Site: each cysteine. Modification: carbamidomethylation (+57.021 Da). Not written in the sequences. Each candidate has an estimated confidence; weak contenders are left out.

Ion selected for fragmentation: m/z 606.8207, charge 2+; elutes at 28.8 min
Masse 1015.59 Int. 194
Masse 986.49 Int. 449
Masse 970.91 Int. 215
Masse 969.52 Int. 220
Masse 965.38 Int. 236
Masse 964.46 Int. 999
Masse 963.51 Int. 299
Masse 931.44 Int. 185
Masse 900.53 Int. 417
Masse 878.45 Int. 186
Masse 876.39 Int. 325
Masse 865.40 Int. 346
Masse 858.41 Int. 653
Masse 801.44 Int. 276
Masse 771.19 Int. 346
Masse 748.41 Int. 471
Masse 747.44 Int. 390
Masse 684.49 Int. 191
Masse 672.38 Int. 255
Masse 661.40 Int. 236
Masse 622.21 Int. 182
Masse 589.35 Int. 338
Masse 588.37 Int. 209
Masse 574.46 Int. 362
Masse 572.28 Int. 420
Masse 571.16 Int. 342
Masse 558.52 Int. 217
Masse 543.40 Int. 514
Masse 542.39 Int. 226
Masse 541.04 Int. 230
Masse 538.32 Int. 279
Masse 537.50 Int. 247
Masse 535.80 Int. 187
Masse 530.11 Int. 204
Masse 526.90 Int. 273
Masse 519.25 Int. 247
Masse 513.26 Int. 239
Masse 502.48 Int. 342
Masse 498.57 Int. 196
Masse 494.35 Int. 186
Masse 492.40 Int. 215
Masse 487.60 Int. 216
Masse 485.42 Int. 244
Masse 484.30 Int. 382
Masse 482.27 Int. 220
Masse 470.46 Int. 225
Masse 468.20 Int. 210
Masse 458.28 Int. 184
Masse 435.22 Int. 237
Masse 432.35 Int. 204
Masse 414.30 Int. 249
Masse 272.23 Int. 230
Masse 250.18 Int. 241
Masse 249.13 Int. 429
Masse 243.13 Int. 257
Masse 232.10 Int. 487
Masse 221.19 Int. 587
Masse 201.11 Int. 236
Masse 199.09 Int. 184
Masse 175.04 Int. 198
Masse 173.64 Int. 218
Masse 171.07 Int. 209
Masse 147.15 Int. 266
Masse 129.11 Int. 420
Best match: ILQSSLSGHDR (fairly high, 90%)
Elemental formula: C50H85N17O18; Error: +0.8 ppm; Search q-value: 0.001
Ion assignments:
175.04,y1
199.09,a2
272.23,y2-18
414.30,a4
484.30,y4
571.16,y5
684.49,y6
771.19,y7
858.41,y8
969.52,y9-17
986.49,y9

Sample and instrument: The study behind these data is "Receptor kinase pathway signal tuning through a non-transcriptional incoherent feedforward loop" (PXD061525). The sample is from Arabidopsis thaliana. Recorded for this sample: treatment: CLE45 peptide; material: roots; dose: 20 nM; time: 3 h treatment; extract: anti-GFP immunoprecipitate, gel lane 15-250 kDa. Digested with trypsin. The mass spectrometer was Orbitrap Fusion. MS2 resolution: low (0.5 m/z tolerance).